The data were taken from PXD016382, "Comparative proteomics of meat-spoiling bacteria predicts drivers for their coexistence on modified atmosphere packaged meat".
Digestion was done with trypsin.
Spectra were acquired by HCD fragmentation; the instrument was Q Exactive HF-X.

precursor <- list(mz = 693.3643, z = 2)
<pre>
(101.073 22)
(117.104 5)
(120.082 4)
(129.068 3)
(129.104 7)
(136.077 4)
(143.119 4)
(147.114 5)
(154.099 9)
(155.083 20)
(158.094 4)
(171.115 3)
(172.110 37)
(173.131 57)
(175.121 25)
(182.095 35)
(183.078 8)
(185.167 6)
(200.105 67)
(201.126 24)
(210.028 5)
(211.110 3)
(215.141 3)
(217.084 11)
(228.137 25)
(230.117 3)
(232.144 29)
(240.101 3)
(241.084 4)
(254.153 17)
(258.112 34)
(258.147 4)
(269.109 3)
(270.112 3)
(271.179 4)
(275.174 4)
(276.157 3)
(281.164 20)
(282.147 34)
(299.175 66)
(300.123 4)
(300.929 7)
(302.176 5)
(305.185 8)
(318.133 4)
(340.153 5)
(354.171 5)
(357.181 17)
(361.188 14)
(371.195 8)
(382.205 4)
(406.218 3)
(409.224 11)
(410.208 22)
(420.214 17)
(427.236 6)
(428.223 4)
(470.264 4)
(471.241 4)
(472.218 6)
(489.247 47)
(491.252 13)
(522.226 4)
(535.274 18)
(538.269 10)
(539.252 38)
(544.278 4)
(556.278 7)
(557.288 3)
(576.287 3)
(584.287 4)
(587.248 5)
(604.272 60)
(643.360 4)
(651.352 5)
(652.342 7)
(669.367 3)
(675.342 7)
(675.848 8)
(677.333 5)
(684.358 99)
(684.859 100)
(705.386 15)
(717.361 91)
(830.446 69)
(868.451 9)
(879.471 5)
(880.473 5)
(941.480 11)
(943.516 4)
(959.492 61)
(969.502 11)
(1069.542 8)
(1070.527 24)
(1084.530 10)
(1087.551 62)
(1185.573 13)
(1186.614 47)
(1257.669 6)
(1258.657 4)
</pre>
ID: QAVQEIIDQEGR - very strong
Modifications: none | Molecular formula: C57H96N18O22 | Calculated monoisotopic mass: 1384.6947 Da | Matched intensity: 77% | Cleavages seen: 11 of 11 | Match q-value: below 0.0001 | Protein match: Oxidoreductase (KII88_00475, A0AB35FXA2) | Species: Leuconostoc gelidum
Interpreted peaks:
101.073,a1
143.119,int AV-CO
158.094,y1-NH3
171.115,int AV
172.110,a2
175.121,y1
182.095,b2-H2O
183.078,b2-NH3
200.105,b2
228.137,int VQ
230.117,int QE-CO
232.144,y2
240.101,int QE-H2O
258.112,int QE
271.179,a3
281.164,b3-H2O
282.147,b3-NH3
299.175,b3
357.181,int VQE
361.188,y3
371.195,int QEI
409.224,b4-H2O
410.208,b4-NH3
427.236,b4
470.264,int VQEI
471.241,y8-H2O²⁺
472.218,y4-NH3
489.247,y4
535.274,y9-H2O²⁺
538.269,b5-H2O
539.252,b5-NH3
544.278,y9²⁺
556.278,b5
587.248,y5-NH3
604.272,y5
651.352,b6-H2O
652.342,b6-NH3
669.367,b6
684.358,p-H2O²⁺
684.859,p-H2O²⁺+i
717.361,y6
830.446,y7
879.471,b8-H2O
880.473,b8-H2O+i
941.480,y8-H2O
959.492,y8
1069.542,y9-H2O
1070.527,y9-NH3
1087.551,y9
1186.614,y10
1257.669,y11